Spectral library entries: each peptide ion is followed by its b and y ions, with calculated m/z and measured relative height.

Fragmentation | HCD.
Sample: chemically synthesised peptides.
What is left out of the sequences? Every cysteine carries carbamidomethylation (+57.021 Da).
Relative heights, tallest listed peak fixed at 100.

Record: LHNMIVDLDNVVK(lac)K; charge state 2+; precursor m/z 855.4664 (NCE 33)
(147.11,23) y(1)+,(251.15,100) b(2)+,(347.23,49) y(2)+,(365.19,38) b(3)+
(446.30,16) y(3)+,(496.23,22) b(4)+,(609.32,18) b(5)+,(659.41,10) y(5)+
(774.44,7) y(6)+,(823.41,6) b(7)+,(887.52,12) y(7)+,(936.50,13) b(8)+
(1002.55,12) y(8)+,(1101.61,17) y(9)+,(1165.57,8) b(10)+,(1214.70,17) y(10)+
(1345.74,8) y(11)+,(1459.78,19) y(12)+

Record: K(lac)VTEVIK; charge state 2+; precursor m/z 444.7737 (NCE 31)
(147.11,69) y(1)+,(260.20,31) y(2)+,(265.64,1) b(4)++,(300.19,26) b(2)+
(359.27,15) y(3)+,(401.24,20) b(3)+,(488.31,7) y(4)+,(530.28,16) b(4)+
(589.36,100) y(5)+,(629.35,18) b(5)+,(688.42,32) y(6)+,(742.43,1) b(6)+

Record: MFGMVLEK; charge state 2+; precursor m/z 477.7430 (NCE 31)
(147.11,66) y(1)+,(276.16,23) y(2)+,(279.12,14) b(2)+,(336.14,16) b(3)+
(389.24,44) y(3)+,(412.22,5) y(7)++,(488.31,26) y(4)+,(619.35,13) y(5)+
(676.37,100) y(6)+,(823.44,66) y(7)+

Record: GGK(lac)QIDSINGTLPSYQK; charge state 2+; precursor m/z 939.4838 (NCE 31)
(115.05,3) b(2)+,(147.11,6) y(1)+,(275.17,14) y(2)+,(315.17,80) b(3)+
(436.23,1) b(8)++,(438.23,15) y(3)+,(443.22,28) b(4)+,(525.27,9) y(4)+
(556.31,11) b(5)+,(622.32,100) y(5)+,(671.34,2) b(6)+,(677.35,1) b(13)++
(718.38,1) y(13)++,(735.40,16) y(6)+,(758.37,3) b(7)+,(836.45,5) y(7)+
(866.43,1) b(16)++,(871.45,3) b(8)+,(882.46,1) y(15)++,(893.47,15) y(8)+
(1007.52,27) y(9)+,(1042.52,2) b(10)+,(1120.60,6) y(10)+,(1207.63,13) y(11)+
(1322.66,18) y(12)+,(1435.74,12) y(13)+,(1440.73,1) b(14)+,(1563.80,2) y(14)+

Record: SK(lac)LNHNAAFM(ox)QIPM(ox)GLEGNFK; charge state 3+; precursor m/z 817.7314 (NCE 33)
(147.11,13) y(1)+,(201.12,16) b(3)++,(258.14,3) b(4)++,(288.16,14) b(2)+
(294.18,7) y(2)+,(401.24,9) b(3)+,(408.22,5) y(3)+,(419.21,8) b(7)++
(454.73,10) b(8)++,(465.25,15) y(4)+,(504.74,33) y(9)++,(528.27,14) b(9)++
(594.29,13) y(5)+,(601.78,14) b(10)++,(652.34,5) b(5)+,(665.81,7) b(11)++
(764.39,19) y(7)+,(766.38,12) b(6)+,(837.42,24) b(7)+,(900.43,13) y(16)++
(908.46,63) b(8)+,(911.43,8) y(8)+,(993.97,3) b(17)++,(1008.48,100) y(9)+
(1055.53,49) b(9)+,(1079.51,8) b(19)++,(1121.57,6) y(10)+,(1202.56,19) b(10)+
(1330.62,12) b(11)+,(1443.70,7) b(12)+

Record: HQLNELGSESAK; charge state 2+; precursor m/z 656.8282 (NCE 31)
(147.11,53) y(1)+,(218.15,23) y(2)+,(266.12,100) b(2)+,(305.18,36) y(3)+
(368.19,10) b(6)++,(379.21,14) b(3)+,(396.70,2) b(7)++,(434.22,8) y(4)+
(440.22,5) b(8)++,(493.25,9) b(4)+,(521.26,9) y(5)+,(524.27,1) y(10)++
(548.26,6) b(10)++,(578.28,19) y(6)+,(588.30,7) y(11)++,(622.29,15) b(5)+
(691.36,19) y(7)+,(735.38,13) b(6)+,(792.40,12) b(7)+,(820.40,7) y(8)+
(879.43,2) b(8)+,(934.45,29) y(9)+,(1008.47,10) b(9)+,(1047.53,80) y(10)+
(1095.51,2) b(10)+,(1166.54,7) b(11)+,(1175.59,26) y(11)+